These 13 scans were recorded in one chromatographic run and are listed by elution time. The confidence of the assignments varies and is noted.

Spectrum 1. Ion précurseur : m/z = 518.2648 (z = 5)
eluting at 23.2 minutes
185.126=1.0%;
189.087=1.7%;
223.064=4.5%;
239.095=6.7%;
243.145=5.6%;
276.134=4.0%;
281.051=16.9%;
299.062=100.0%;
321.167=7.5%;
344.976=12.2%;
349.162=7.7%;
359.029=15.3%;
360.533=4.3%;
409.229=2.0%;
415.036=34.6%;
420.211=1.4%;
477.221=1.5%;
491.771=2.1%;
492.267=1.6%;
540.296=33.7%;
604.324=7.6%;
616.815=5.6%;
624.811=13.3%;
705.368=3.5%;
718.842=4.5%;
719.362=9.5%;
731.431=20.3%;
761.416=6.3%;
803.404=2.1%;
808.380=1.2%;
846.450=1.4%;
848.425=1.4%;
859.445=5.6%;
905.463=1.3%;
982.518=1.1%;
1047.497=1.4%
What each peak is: 540.296 [y10++], 731.431 [y6], 624.811 [b15++], 349.162 [internal PGGH], 604.324 [y12++], 243.145 [b3], 718.842 [b17++], 360.533 [y10+++], 491.771 [y9++], 409.229 [y3], 905.463 [b10-H2O]
Hits:
- GGKM[+15.9949]PGGPKPGGGPGMGAPGGHPKPPHR with an M+1 precursor: long shot
- GGKMP[+15.9949]GGPKPGGGPGMGAPGGHPKPPHR with an M+1 precursor: long shot
- GGKMPGGPKP[+15.9949]GGGPGMGAPGGHPKPPHR with an M+1 precursor: long shot
- GGKMPGGPKPGGGPGM[+15.9949]GAPGGHPKPPHR with an M+1 precursor: long shot

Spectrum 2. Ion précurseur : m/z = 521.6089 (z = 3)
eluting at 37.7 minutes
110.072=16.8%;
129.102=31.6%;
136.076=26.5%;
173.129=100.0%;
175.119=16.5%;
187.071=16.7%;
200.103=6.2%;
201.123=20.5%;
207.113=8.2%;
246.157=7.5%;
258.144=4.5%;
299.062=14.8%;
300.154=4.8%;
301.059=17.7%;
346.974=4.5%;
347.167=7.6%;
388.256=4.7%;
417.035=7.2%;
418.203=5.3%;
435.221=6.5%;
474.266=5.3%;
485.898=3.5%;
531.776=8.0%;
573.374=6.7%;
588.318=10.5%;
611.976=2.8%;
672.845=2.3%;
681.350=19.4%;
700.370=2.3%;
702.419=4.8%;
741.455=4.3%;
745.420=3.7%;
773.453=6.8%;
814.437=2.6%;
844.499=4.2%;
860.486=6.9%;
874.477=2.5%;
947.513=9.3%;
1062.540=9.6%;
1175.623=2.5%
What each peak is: 173.129 [a2], 129.102 [y1-H2O], 201.123 [b2], 681.350 [y14++], 187.071 [internal GE], 588.318 [y12++], 1062.540 [y11], 947.513 [y10], 531.776 [y11++], 860.486 [y9], 773.453 [y8], 573.374 [y6], 474.266 [y10++], 300.154 [internal LGE], 702.419 [y7], 388.256 [y4], 258.144 [b3], 1175.623 [y12], 672.845 [y14-NH3++]
Hits:
- SLGELDSSAEGKGALK with an M+1 precursor: near certain
Modifications: none; Intensity explained: 62%; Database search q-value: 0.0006; Source protein: Microtubule cross-linking factor 1 (Mtcl1, Q3UHU5); Protein's organism: Mus musculus

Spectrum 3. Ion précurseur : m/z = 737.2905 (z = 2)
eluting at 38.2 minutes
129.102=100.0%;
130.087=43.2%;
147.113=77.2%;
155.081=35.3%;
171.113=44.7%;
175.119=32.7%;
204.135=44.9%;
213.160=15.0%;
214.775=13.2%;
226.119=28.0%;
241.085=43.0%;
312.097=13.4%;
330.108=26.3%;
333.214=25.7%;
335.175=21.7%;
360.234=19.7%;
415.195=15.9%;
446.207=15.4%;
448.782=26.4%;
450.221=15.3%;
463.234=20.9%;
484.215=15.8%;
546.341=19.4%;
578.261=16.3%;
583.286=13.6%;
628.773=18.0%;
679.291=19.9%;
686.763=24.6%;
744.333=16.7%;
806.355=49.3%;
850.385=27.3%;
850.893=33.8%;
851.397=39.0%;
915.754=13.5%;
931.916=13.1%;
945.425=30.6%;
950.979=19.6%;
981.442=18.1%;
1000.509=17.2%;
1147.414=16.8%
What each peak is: 129.102 [y1-H2O], 147.113 [y1], 806.355 [y7], 204.135 [y2], 171.113 [a2], 130.087 [y1-NH3], 686.763 [y12++], 335.175 [y3], 463.234 [y4], 1147.414 [y10], 578.261 [y5], 446.207 [y4-NH3]
Hits:
- TPQS[+79.9663]SSPMDQMGK: toss-up
- TPQSSS[+79.9663]PMDQMGK: long shot
- TPQSS[+79.9663]SPMDQMGK: long shot
Source protein: AT-rich interactive domain-containing protein 1A (Arid1a, A2BH40); Protein's organism: Mus musculus

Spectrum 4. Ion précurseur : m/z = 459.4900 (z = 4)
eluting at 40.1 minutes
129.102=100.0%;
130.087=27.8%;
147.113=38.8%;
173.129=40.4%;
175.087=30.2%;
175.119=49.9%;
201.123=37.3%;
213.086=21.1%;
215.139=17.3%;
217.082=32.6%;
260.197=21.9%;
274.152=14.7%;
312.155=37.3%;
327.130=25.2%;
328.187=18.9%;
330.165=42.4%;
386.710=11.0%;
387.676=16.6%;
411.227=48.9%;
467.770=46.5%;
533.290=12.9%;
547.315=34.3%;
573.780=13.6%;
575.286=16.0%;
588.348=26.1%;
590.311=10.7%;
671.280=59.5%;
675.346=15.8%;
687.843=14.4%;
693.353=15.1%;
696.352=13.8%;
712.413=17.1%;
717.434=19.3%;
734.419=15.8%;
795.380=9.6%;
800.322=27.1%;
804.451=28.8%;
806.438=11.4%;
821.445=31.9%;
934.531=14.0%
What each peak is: 129.102 [y1-H2O], 411.227 [y7++], 467.770 [y8++], 330.165 [b3], 173.129 [a2], 147.113 [y1], 312.155 [b3-H2O], 201.123 [b2], 821.445 [y7], 130.087 [y1-NH3], 327.130 [internal PDN], 734.419 [y6], 687.843 [y12-NH3++], 934.531 [y8], 696.352 [y12++], 533.290 [y9++], 590.311 [y10++]
Hits:
- ISELPDNMLSTSRKDK with an M+1 precursor: near certain
Modifications: none; Intensity explained: 51%; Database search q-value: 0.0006; Source protein: MAX gene-associated protein (Mga, A2AWL7); Protein's organism: Mus musculus

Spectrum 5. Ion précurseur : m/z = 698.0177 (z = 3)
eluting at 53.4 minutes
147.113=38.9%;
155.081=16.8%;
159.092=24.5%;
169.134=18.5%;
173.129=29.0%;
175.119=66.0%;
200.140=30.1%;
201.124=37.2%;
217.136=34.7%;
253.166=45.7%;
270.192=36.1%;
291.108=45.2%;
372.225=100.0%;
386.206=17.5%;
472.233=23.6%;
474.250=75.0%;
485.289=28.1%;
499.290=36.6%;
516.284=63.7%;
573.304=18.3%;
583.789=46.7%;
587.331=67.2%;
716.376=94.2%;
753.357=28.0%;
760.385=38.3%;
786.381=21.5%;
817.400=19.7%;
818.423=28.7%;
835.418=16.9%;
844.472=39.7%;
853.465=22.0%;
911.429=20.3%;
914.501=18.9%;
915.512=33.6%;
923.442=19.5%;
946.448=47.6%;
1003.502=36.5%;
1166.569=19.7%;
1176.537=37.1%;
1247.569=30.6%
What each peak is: 716.376 [y6], 474.250 [y4], 587.331 [y5], 175.119 [y1], 946.448 [b8], 253.166 [b2-NH3], 844.472 [y7], 760.385 [b6], 1176.537 [b10], 270.192 [b2], 915.512 [y8], 1247.569 [b11], 200.140 [internal AK], 911.429 [y16++], 817.400 [b7], 573.304 [y10++]
Hits:
- LRPFMDGETEAKELPCVR with an M+1 precursor: near certain
Modifications: none; Intensity explained: 48%; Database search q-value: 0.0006; Source protein: Kinesin-like protein KIF22 (Kif22, Q3V300); Protein's organism: Mus musculus

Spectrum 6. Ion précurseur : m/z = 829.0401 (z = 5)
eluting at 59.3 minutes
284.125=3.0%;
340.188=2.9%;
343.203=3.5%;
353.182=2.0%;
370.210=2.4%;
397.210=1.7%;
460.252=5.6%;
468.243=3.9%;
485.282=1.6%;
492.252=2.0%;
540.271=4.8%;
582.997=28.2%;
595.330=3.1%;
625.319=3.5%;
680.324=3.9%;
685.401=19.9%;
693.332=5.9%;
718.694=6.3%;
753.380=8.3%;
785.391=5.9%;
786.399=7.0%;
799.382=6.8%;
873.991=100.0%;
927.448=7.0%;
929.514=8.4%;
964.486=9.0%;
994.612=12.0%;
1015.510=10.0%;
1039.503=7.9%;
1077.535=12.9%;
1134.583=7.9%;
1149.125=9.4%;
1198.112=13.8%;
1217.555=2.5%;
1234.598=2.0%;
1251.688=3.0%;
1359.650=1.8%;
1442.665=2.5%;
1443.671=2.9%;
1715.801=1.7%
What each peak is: 873.991 [y16++], 582.997 [y16+++], 685.401 [y6], 1198.112 [b22++], 1077.535 [b20++], 994.612 [y9], 1149.125 [b22-H3PO4++], 964.486 [b18++], 929.514 [y17-NH3++], 718.694 [b20+++], 785.391 [b14++], 460.252 [y4], 680.324 [b12++], 468.243 [internal PELQ], 625.319 [internal PPTSIE], 343.203 [y6++], 595.330 [b6-H3PO4], 284.125 [internal GPE], 340.188 [internal EPL], 1359.650 [b12], 397.210 [internal GPEL]
Hits:
- GRPSKS[+79.9663]PNKTPEPLISTGPELQPPTSIEQPVIPKPTSR: toss-up
- GRPSKSPNKT[+79.9663]PEPLISTGPELQPPTSIEQPVIPKPTSR: long shot
- GRPS[+79.9663]KSPNKTPEPLISTGPELQPPTSIEQPVIPKPTSR: long shot
Source protein: Mediator of DNA damage checkpoint protein 1 (Mdc1, Q5PSV9); Protein's organism: Mus musculus

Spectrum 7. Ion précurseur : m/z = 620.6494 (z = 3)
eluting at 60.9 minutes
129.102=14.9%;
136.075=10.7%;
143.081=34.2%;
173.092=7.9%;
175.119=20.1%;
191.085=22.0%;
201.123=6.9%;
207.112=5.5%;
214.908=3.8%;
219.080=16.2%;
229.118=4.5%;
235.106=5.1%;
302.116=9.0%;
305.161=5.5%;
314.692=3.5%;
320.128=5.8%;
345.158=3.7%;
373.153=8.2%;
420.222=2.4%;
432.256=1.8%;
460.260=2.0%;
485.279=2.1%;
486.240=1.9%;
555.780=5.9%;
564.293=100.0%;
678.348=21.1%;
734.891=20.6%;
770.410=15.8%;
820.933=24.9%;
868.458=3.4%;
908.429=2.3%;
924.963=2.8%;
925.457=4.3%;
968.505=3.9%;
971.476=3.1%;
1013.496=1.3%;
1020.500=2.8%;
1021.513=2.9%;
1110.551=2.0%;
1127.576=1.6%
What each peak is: 564.293 [y9++], 820.933 [y14++], 191.085 [a2], 678.348 [y11++], 734.891 [y12++], 175.119 [y1], 219.080 [b2], 770.410 [y13++], 302.116 [b3-H2O], 373.153 [b4-H2O], 173.092 [internal TA], 201.123 [internal LD-CO], 555.780 [y9-NH3++], 320.128 [b3], 229.118 [internal LD], 460.260 [y3], 1110.551 [y9-NH3], 486.240 [b5-H2O], 1127.576 [y9], 1013.496 [y8-NH3]
Hits:
- SMTALLDPAQIEERER with an M+1 precursor: very likely
Modifications: none; Intensity explained: 72%; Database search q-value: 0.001; Source protein: Coiled-coil domain-containing protein 66 (Ccdc66, Q6NS45); Protein's organism: Mus musculus

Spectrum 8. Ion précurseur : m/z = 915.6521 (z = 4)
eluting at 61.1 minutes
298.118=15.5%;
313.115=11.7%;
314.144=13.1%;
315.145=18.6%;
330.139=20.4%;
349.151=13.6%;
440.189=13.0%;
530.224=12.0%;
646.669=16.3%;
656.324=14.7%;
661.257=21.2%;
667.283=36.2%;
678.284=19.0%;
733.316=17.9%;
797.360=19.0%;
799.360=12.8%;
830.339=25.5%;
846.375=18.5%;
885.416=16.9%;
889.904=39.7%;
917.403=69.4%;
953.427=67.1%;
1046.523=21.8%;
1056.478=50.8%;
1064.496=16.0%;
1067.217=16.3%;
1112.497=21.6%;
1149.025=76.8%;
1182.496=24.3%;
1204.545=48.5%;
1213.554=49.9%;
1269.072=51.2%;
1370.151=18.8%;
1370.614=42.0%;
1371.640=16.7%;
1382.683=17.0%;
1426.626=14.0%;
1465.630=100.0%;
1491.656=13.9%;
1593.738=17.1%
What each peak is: 1465.630 [y11], 1149.025 [y18++], 1269.072 [y20-NH3++], 1056.478 [y16++], 1213.554 [y19++], 1204.545 [y19-H2O++], 1370.614 [y21++], 889.904 [y14++], 667.283 [y5], 830.339 [y6], 1182.496 [y9], 661.257 [b6-NH3], 330.139 [b3], 797.360 [y12++], 678.284 [b6], 315.145 [internal QW], 733.316 [y11++], 1593.738 [y12], 1491.656 [y23++], 349.151 [internal QGY], 440.189 [b4-H2O], 530.224 [y4], 313.115 [b3-NH3]
Hits:
- NQSQGYNQWQQ[+0.9840]GQFWGQKPWSQHYHQGYY: toss-up
- NQSQGYNQWQ[+0.9840]QGQFWGQKPWSQHYHQGYY: long shot
- NQSQGYN[+0.9840]QWQQGQFWGQKPWSQHYHQGYY: long shot
- NQSQGYNQWQQGQ[+0.9840]FWGQKPWSQHYHQGYY: long shot
Source protein: Heterogeneous nuclear ribonucleoprotein U (Hnrnpu, Q8VEK3); Protein's organism: Mus musculus

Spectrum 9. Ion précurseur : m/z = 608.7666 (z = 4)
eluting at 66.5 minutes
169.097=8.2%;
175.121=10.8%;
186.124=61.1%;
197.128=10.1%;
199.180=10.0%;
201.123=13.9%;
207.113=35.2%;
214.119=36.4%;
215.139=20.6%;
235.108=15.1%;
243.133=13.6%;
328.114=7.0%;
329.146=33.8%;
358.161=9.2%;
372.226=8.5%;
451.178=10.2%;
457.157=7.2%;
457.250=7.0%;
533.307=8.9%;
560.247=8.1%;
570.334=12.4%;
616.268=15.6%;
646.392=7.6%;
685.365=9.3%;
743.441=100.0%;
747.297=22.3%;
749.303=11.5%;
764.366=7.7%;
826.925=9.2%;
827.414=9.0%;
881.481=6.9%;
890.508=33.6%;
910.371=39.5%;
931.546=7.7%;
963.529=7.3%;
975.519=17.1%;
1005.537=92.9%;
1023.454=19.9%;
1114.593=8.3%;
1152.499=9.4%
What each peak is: none made
Hits: no reliable match

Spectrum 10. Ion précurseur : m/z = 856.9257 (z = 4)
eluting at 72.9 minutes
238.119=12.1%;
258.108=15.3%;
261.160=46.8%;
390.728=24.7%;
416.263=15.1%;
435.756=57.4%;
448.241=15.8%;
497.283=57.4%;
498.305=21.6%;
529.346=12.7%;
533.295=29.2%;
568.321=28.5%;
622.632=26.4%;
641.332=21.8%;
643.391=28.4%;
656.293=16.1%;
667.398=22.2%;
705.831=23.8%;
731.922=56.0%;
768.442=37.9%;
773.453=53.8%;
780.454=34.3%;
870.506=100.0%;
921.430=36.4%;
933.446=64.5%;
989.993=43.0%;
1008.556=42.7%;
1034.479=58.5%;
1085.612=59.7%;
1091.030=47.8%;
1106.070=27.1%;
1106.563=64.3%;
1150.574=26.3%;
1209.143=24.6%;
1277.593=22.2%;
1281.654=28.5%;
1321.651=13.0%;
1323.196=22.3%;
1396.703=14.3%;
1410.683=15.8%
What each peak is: 870.506 [y8], 933.446 [b16++], 435.756 [y8++], 773.453 [y7], 989.993 [b17++], 622.632 [b16+++], 705.831 [b12++], 1277.593 [b22++], 656.293 [b11++]
Hits:
- KGEREEMQDAHVILNDITQECNPPSSLITR with an M+1 precursor: toss-up

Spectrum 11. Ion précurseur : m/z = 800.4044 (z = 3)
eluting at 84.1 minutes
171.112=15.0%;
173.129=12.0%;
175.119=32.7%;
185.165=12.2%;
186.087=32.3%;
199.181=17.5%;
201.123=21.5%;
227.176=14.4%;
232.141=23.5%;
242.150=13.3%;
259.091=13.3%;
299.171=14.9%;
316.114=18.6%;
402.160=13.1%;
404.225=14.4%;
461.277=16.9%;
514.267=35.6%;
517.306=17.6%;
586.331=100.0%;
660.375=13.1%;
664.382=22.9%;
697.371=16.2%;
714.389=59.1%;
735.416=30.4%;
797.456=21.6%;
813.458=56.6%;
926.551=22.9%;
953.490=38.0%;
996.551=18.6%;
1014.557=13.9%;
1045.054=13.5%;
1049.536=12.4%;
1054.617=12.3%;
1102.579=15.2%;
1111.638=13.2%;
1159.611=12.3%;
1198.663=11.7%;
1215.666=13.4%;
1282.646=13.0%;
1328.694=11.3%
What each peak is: 953.490 [y8], 175.119 [y1], 735.416 [y6], 664.382 [y5], 797.456 [b7], 201.123 [a2], 996.551 [b9], 517.306 [y4], 404.225 [y3], 242.150 [internal VAA], 1282.646 [b12]
Hits:
- DLIREVAAQGNDYSMAFLTQR with an M+1 precursor: very likely
Modifications: none; Intensity explained: 28%; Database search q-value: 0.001; Source protein: E1A-binding protein p400 (Ep400, Q8CHI8); Protein's organism: Mus musculus

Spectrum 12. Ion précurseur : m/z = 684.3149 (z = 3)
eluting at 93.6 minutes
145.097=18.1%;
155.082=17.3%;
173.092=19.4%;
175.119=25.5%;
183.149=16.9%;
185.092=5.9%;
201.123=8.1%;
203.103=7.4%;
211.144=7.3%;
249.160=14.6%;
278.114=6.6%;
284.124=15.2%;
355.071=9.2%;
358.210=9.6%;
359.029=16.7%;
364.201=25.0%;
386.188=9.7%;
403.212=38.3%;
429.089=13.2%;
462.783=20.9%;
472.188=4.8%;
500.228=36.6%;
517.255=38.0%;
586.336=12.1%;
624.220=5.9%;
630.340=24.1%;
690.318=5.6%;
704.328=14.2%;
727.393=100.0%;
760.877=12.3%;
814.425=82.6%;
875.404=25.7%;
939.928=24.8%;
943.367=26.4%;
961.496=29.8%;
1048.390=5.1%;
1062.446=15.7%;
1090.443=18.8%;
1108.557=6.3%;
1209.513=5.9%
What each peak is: none made
Hits: no reliable match

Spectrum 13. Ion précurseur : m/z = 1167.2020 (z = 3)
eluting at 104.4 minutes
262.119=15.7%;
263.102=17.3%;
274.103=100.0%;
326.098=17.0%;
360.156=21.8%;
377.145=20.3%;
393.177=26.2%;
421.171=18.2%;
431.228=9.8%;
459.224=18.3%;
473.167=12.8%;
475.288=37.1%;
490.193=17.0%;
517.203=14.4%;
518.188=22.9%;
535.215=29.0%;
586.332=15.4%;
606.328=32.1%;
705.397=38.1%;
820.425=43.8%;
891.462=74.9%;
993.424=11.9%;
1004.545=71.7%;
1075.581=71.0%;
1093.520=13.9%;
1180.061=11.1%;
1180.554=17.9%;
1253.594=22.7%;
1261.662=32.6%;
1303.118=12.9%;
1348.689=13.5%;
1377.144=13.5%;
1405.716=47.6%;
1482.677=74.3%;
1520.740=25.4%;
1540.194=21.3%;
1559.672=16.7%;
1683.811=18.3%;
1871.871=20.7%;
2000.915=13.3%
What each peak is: 274.103 [b3], 891.462 [y8], 1004.545 [y9], 1075.581 [y10], 1405.716 [y13], 820.425 [y7], 705.397 [y6], 475.288 [y4], 1261.662 [y11], 606.328 [y5], 535.215 [b5], 393.177 [a4], 1520.740 [y14], 518.188 [b5-NH3], 1253.594 [y22++], 360.156 [internal PDF], 1871.871 [y17], 377.145 [internal DFN], 459.224 [internal PDFV], 1683.811 [y15], 421.171 [b4], 1180.554 [y21++ 13C], 263.102 [internal DF], 262.119 [internal FN], 517.203 [b5-H2O], 1348.689 [y12], 2000.915 [y18], 1303.118 [y23++], 993.424 [b9], 1180.061 [y21++]
Hits:
- SADFNPDFVFTEKEGMYDGSWALADVMSQLK with an M+1 precursor: near certain
Modifications: none; Intensity explained: 81%; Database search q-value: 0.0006; Source protein: Probable ATP-dependent RNA helicase DDX27 (Ddx27, Q921N6); Protein's organism: Mus musculus

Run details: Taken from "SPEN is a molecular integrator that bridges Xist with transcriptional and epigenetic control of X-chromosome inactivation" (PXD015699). Derived from Mus musculus. Sample conditions: material: nuclear extract; extract: GFP-trap immunoprecipitate. The protease here was trypsin. Instrument: Q Exactive HF-X (fragmentation by HCD).